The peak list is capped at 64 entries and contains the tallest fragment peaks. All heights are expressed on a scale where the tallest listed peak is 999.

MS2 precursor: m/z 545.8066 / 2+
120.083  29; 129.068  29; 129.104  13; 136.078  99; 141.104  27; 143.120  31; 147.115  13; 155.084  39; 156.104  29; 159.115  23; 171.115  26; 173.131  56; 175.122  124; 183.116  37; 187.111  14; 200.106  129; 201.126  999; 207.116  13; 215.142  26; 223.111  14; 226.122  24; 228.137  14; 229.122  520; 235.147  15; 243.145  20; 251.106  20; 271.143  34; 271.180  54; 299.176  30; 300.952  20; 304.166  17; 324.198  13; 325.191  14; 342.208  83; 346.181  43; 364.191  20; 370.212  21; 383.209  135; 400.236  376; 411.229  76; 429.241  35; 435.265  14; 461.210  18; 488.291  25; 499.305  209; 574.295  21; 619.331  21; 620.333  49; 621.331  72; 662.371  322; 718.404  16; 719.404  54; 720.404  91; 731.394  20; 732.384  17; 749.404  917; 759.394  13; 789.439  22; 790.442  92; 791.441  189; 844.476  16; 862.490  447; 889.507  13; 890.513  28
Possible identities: {"DIISYVPQR": 0.99}
Formula: C49H79N13O15; Theoretical neutral mass: 1089.5819 Da; Mass error: +15.4 ppm; Share of listed intensity explained: 76%; Bond coverage: 7 of 8; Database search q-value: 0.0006; Observed mass: 1089.599 Da
Ion assignments: 175.122 y1 | 400.236 y3 | 499.305 y4 | 662.371 y5 | 749.404 y6 | 862.490 y7 | 488.291 y8++ | 229.122 b2 | 342.208 b3 | 429.241 b4 | 383.209 y3-NH3 | 731.394 y6-H2O | 732.384 y6-NH3 | 844.476 y7-H2O | 324.198 b3-H2O | 411.229 b4-H2O | 574.295 b5-H2O | 201.126 a2 | 223.111 int. SY-CO | 226.122 int. PQ | 251.106 int. SY | 325.191 int. VPQ | 346.181 int. ISY-H2O | 364.191 int. ISY | 136.078 imm Y
Likely co-fragmented peptide: AGAVAVMALER/2 at m/z 544.31, with 129.068 b2 | 200.106 b3 | 299.176 b4 | 304.166 y2 | 370.212 b5 | 619.331 y5 | 718.404 y6 | 789.439 y7

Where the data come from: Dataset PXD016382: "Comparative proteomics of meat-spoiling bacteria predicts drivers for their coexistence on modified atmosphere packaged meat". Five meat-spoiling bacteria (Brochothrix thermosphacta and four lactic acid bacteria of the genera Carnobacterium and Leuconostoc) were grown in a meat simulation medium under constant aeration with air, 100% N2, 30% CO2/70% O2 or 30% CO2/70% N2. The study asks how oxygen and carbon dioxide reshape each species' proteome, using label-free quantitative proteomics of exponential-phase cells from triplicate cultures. The sample: material: bacterial cells; medium: meat simulation medium; time: exponential growth phase. Enzyme: trypsin. MS instrument: Q Exactive HF-X | fragmentation: HCD.